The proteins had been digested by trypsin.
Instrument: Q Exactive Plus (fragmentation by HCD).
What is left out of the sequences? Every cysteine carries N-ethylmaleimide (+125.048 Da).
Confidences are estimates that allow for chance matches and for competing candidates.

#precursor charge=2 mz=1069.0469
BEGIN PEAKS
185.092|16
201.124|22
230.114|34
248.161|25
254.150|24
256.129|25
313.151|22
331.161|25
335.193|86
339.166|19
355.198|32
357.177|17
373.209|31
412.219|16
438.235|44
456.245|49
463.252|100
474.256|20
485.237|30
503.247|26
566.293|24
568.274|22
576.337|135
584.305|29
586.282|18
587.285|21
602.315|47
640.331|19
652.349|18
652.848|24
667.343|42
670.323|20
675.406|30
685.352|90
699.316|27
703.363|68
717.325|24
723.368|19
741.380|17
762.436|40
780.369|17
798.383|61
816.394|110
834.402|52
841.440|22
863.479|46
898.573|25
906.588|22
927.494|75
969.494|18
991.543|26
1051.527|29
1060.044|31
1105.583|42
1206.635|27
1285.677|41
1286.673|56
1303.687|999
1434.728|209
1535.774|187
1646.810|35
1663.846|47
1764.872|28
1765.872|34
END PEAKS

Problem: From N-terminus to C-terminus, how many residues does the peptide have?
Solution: 20 amino acid residues.

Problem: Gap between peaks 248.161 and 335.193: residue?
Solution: The gap comes to 87.032. The residue that fits is serine (S), residue mass 87.032.

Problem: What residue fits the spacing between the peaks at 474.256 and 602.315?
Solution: gap=128.059; residue=glutamine (Q); residue mass=128.059

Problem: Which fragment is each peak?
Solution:
- 201.124: b(2)
- 230.114: TQ internal
- 248.161: y(2)
- 254.150: b(3)-H2O
- 313.151: PTN internal
- 331.161: TTQ internal
- 335.193: y(3)
- 355.198: b(4)-H2O
- 373.209: b(4)
- 456.245: b(5)-H2O
- 463.252: y(4)
- 474.256: b(5)
- 576.337: y(5)
- 584.305: b(6)-H2O
- 602.315: b(6)
- 652.349: y(12)²⁺
- 652.848: y(12)²⁺ isotope
- 675.406: y(6)
- 685.352: b(7)-H2O
- 703.363: b(7)
- 762.436: y(7)
- 816.394: b(8)-H2O
- 834.402: b(8)
- 863.479: y(8)
- 991.543: y(9)
- 1060.044: precursor-H2O²⁺
- 1105.583: y(10)
- 1206.635: y(11)
- 1285.677: y(12)-H2O
- 1286.673: y(12)-H2O isotope
- 1303.687: y(12)
- 1434.728: y(13)
- 1535.774: y(14)
- 1646.810: y(15)-NH3
- 1663.846: y(15)
- 1764.872: y(16)
- 1765.872: y(16) isotope

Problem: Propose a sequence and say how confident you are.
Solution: VTATTQTMPTNQTSVIQSTK
Match probability: 99%
Competing matches: none

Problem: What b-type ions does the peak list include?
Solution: b2, b4, b5, b6, b7 and b8.

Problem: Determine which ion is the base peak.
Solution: At m/z 1303.687: y(12), corresponding to the last 12 residues (PTNQTSVIQSTK), charge 1+.